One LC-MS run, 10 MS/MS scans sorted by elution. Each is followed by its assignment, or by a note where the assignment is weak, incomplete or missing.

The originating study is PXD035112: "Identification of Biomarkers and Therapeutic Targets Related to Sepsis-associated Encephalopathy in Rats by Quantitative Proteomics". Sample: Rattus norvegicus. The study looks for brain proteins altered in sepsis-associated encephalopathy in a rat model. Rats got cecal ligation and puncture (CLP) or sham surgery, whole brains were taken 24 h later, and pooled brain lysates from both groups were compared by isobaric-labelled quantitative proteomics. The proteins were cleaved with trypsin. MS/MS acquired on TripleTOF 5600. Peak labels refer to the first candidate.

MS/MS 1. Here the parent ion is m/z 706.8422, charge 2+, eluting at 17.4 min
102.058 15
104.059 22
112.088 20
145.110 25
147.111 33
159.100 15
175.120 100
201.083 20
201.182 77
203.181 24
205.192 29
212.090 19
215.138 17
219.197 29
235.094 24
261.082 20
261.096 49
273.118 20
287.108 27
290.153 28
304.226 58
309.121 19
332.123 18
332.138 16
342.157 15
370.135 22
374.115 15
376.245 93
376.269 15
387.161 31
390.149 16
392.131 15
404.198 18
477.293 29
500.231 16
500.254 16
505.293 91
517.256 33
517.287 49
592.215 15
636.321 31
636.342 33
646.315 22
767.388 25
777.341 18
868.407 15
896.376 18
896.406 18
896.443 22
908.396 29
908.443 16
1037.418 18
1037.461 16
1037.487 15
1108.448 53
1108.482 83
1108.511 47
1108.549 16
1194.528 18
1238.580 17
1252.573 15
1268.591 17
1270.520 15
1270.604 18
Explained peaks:
* 175.120 = y_1
* 646.315 = y_5
* 777.341 = y_6
* 908.396 = y_7
* 376.245 = b_1
* 505.293 = b_2
* 636.342 = b_3
* 767.388 = b_4
* 896.406 = b_5
* 1238.580 = b_8
* 273.118 = y_2-NH3
* 387.161 = y_3-NH3
* 500.254 = y_4-NH3
* 477.293 = a_2
* 392.131 = internal EMM
* 112.088 = Imm-R-NH3
Ranked matches:
1. [iTRAQ8plex]-AEMMELNDR: near certain
Modified residues: an iTRAQ 8-plex tag on the N-terminus
Precursor error: -3.1 ppm
Bonds covered: 6 of 8
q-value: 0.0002
Source protein: Glial fibrillary acidic protein (Gfap, P47819)
Taxon: Rattus norvegicus

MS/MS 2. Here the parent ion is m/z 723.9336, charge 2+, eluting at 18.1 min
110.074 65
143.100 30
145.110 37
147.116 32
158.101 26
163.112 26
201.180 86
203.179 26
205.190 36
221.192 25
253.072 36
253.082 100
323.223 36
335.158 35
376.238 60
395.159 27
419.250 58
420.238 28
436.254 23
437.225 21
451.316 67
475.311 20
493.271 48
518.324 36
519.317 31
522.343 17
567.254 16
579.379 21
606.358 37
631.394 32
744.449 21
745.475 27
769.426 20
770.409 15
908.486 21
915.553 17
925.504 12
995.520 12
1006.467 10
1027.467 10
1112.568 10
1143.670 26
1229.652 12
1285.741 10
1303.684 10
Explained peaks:
* 451.316 = y_1
* 579.379 = y_3
* 436.254 = b_1
* 493.271 = b_2
* 606.358 = b_3
* 769.426 = b_4
* 925.504 = b_6
Ranked matches:
1. [iTRAQ8plex]-MGIYVGAK[iTRAQ8plex]: near certain
Modified residues: an iTRAQ 8-plex tag on the N-terminus and an iTRAQ 8-plex tag on K8
Precursor error: +0.0 ppm
Bonds covered: 7 of 7
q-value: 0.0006
Source protein: ATP-dependent 6-phosphofructokinase, liver type (Pfkl, P30835)
Taxon: Rattus norvegicus

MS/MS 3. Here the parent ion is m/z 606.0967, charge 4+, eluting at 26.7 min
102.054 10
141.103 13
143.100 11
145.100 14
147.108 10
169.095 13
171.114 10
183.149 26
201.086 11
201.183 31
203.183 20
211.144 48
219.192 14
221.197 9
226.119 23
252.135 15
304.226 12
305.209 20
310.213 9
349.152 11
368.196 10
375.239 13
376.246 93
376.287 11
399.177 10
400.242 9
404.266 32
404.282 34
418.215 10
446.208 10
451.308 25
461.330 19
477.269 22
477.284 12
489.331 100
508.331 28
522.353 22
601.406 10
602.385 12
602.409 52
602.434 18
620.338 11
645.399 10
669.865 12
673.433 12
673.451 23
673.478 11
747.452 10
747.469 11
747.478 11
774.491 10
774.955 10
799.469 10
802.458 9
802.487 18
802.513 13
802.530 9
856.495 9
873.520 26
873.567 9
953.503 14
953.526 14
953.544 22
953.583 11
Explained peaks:
* 451.308 = y_1
* 508.331 = y_2
* 645.399 = y_3
* 799.469 = y_5
* 400.242 = y_5 2+
* 856.495 = y_6
* 953.544 = y_7
* 477.284 = y_7 2+
* 620.338 = y_10 2+
* 669.865 = y_11 2+
* 774.955 = y_13 2+
* 376.246 = b_1
* 489.331 = b_2
* 602.409 = b_3
* 673.451 = b_4
* 802.487 = b_5
* 873.520 = b_6
* 461.330 = a_2
* 252.135 = internal PGP
* 310.213 = internal PLV
* 102.054 = Imm-E
* 305.209 = whole tag
Ranked matches:
1. [iTRAQ8plex]-AILAEAPLVTGQPGPGHGK[iTRAQ8plex]: near certain
Modified residues: an iTRAQ 8-plex tag on the N-terminus and an iTRAQ 8-plex tag on K19
Precursor error: -17.5 ppm
Bonds covered: 14 of 18
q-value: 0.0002
Source protein: Phosphatidylinositol 4-phosphate 5-kinase type-1 gamma (Pip5k1c, Q5I6B8)
Taxon: Rattus norvegicus

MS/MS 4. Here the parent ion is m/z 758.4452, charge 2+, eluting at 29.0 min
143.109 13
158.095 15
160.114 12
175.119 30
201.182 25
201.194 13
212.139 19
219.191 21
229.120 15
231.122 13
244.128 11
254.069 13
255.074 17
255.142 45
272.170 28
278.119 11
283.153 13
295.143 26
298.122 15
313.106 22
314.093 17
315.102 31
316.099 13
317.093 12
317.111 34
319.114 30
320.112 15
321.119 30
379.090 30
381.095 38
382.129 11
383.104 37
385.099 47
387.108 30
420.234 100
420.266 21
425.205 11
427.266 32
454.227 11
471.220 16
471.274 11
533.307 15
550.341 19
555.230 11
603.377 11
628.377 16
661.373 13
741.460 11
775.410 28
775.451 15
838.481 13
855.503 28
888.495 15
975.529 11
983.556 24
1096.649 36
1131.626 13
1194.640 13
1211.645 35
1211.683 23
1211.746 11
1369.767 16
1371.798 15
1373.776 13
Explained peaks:
* 175.119 = y_1
* 272.170 = y_2
* 628.377 = y_6
* 741.460 = y_7
* 855.503 = y_8
* 983.556 = y_9
* 1096.649 = y_10
* 420.234 = b_1
* 661.373 = b_3
* 775.410 = b_4
* 888.495 = b_5
* 975.529 = b_6
* 1131.626 = b_8
* 158.095 = y_1-NH3
* 255.142 = y_2-NH3
* 838.481 = y_8-NH3
* 244.128 = internal SVG
Ranked matches:
1. [iTRAQ8plex]-DIQNLSVGLPR: near certain
Modified residues: an iTRAQ 8-plex tag on the N-terminus
Precursor error: +2.3 ppm
Bonds covered: 9 of 10
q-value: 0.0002

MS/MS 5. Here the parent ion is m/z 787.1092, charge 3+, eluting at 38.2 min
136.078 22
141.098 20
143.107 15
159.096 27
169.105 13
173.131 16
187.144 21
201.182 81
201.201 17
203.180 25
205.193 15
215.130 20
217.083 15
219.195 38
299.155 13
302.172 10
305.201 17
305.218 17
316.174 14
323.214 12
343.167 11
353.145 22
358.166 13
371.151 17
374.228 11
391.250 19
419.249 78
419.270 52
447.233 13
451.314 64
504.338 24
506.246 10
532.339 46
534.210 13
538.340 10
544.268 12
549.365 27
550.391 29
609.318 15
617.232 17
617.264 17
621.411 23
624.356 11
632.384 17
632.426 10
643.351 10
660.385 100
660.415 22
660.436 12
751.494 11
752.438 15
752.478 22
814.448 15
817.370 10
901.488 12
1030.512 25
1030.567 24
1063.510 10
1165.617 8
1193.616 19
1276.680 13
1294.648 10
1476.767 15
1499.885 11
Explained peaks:
* 451.314 = y_1
* 550.391 = y_2
* 752.478 = y_4
* 419.249 = b_1
* 532.339 = b_2
* 901.488 = b_6
* 1030.567 = b_7
* 1193.616 = b_8
* 1294.648 = b_9
* 1476.767 = b_11-H2O
* 504.338 = a_2
* 1165.617 = a_8
* 302.172 = internal TVT
* 136.078 = Imm-Y
Ranked matches:
1. [iTRAQ8plex]-NLQPGSEYTVTLMAVK[iTRAQ8plex]: near certain
Modified residues: an iTRAQ 8-plex tag on the N-terminus and an iTRAQ 8-plex tag on K16
Precursor error: -0.9 ppm
Bonds covered: 9 of 15
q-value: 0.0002
Source protein: Fibronectin (Fn1, P04937)
Taxon: Rattus norvegicus

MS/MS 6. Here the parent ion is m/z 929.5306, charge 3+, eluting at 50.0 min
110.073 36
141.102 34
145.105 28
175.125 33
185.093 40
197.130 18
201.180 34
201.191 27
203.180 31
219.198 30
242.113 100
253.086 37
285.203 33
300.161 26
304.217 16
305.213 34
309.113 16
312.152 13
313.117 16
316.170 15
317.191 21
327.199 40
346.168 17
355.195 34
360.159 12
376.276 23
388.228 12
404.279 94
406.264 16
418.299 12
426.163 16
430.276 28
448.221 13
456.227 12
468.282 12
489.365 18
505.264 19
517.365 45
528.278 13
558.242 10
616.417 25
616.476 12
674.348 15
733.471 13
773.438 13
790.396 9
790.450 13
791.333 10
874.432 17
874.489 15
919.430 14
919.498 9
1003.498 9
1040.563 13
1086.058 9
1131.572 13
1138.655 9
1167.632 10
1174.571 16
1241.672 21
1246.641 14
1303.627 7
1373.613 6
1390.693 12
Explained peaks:
* 505.264 = y_4
* 790.396 = y_6
* 919.430 = y_7
* 1246.641 = y_10
* 1086.058 = y_15 2+
* 404.279 = b_1
* 517.365 = b_2
* 489.365 = a_2
* 110.073 = Imm-H
* 305.213 = whole tag
Ranked matches:
1. [iTRAQ8plex]-VLVPEHEK[iTRAQ8plex]DVLEWVAC[Carbamidomethyl]VR: very likely
Modified residues: an iTRAQ 8-plex tag on the N-terminus, an iTRAQ 8-plex tag on K8 and carbamidomethylation on C16
Precursor error: +10.4 ppm
Bonds covered: 7 of 17
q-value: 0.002
Source protein: Prolyl endopeptidase (Prep, O70196)
Taxon: Rattus norvegicus

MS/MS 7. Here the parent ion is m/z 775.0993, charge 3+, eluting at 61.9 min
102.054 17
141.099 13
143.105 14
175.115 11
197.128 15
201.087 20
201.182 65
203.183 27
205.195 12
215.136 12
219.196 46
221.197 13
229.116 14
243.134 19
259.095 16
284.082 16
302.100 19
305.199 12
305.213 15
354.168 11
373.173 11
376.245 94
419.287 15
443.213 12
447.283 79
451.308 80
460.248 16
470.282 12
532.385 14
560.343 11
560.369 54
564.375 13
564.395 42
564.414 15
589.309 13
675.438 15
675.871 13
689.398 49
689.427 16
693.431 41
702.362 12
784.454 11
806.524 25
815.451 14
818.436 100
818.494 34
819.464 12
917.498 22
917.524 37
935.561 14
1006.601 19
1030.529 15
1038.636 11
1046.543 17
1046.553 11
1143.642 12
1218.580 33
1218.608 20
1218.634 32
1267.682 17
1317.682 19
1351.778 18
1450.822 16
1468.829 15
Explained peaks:
* 451.308 = y_1
* 564.395 = y_2
* 693.431 = y_3
* 806.524 = y_4
* 935.561 = y_5
* 1006.601 = y_6
* 376.245 = b_1
* 447.283 = b_2
* 560.369 = b_3
* 689.427 = b_4
* 818.436 = b_5
* 917.524 = b_6
* 1046.553 = b_7
* 1218.608 = b_9
* 1317.682 = b_10
* 675.438 = y_3-H2O
* 419.287 = a_2
* 532.385 = a_3
* 443.213 = internal ALEE
* 102.054 = Imm-E
* 305.213 = whole tag
Ranked matches:
1. [iTRAQ8plex]-AALEEVEGDVAELELK[iTRAQ8plex]: near certain
Modified residues: an iTRAQ 8-plex tag on the N-terminus and an iTRAQ 8-plex tag on K16
Precursor error: -0.8 ppm
Bonds covered: 14 of 15
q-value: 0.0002
Source protein: Arf-GAP with coiled-coil, ANK repeat and PH domain-containing protein 2 (Acap2, Q5FVC7)
Taxon: Rattus norvegicus

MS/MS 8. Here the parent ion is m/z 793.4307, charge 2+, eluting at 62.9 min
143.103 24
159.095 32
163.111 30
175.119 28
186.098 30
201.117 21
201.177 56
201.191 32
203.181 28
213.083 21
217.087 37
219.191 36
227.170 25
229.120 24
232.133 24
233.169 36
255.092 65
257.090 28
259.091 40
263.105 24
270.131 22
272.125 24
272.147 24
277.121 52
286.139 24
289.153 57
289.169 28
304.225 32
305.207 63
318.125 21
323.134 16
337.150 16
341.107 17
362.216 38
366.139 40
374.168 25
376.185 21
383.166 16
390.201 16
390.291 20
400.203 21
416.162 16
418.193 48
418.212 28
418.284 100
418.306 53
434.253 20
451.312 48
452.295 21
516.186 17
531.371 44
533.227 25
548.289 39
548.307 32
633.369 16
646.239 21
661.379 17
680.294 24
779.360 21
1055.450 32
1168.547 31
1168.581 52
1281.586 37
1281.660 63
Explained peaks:
* 175.119 = y_1
* 418.212 = y_3
* 533.227 = y_4
* 680.294 = y_5
* 779.360 = y_6
* 1055.450 = y_8
* 1168.547 = y_9
* 531.371 = b_2
* 390.291 = a_1
* 305.207 = whole tag
Ranked matches:
1. [iTRAQ8plex]-ILFEVFDENR: likely
2. [iTRAQ8plex]-LLFEVFDENR: long shot
The sequence fits with Ile and with Leu.

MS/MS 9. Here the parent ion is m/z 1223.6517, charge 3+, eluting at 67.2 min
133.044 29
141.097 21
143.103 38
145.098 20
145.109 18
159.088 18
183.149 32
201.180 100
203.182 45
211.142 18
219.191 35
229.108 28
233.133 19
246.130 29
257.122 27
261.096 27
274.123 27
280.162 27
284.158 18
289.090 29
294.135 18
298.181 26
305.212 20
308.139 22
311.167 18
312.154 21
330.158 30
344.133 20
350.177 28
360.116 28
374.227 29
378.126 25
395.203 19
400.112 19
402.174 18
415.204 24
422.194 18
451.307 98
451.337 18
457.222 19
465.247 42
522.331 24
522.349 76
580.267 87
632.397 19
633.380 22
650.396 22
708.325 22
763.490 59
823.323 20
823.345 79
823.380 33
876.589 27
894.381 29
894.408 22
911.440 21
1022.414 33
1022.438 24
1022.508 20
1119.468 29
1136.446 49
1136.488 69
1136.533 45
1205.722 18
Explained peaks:
* 451.307 = y_1
* 522.349 = y_2
* 650.396 = y_3
* 763.490 = y_4
* 876.589 = y_5
* 1205.722 = y_8
* 465.247 = b_1
* 580.267 = b_2
* 708.325 = b_3
* 823.345 = b_4
* 894.381 = b_5
* 1022.438 = b_6
* 1136.488 = b_7
* 632.397 = y_3-H2O
* 633.380 = y_3-NH3
* 1119.468 = b_7-NH3
* 257.122 = internal QGA
* 402.174 = internal GAC[Carbamidomethyl]L
* 305.212 = whole tag
Ranked matches:
1. [iTRAQ8plex]-C[Carbamidomethyl]DQDAQNPLSAGLQGAC[Carbamidomethyl]LMETVELLQAK[iTRAQ8plex]: very likely
Modified residues: an iTRAQ 8-plex tag on the N-terminus, carbamidomethylation on C1, carbamidomethylation on C17 and an iTRAQ 8-plex tag on K28
Precursor error: +23.5 ppm
Bonds covered: 13 of 27
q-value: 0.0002
Source protein: Dynactin subunit 2 (Dctn2, Q6AYH5)
Taxon: Rattus norvegicus

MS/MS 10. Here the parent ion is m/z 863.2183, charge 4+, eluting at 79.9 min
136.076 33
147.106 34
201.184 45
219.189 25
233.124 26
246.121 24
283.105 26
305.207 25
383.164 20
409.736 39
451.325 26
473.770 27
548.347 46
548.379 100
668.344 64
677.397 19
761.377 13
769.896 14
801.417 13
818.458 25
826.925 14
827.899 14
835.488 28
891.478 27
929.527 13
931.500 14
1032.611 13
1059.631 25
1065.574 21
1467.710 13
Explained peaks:
* 451.325 = y_1
* 548.379 = y_2
* 835.488 = y_11 2+
* 818.458 = b_4
* 409.736 = b_4 2+
* 473.770 = b_5 2+
* 1059.631 = b_6
* 826.925 = b_11 2+
* 929.527 = b_5-NH3
* 136.076 = Imm-Y
Ranked matches:
1. [iTRAQ8plex]-ERLDQLFEMADQYQYQVVLVEPK[iTRAQ8plex]: very likely
Modified residues: an iTRAQ 8-plex tag on the N-terminus and an iTRAQ 8-plex tag on K23
Precursor error: +8.1 ppm
Bonds covered: 7 of 22
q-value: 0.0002
Source protein: 2',3'-cyclic-nucleotide 3'-phosphodiesterase (Cnp, P13233)
Taxon: Rattus norvegicus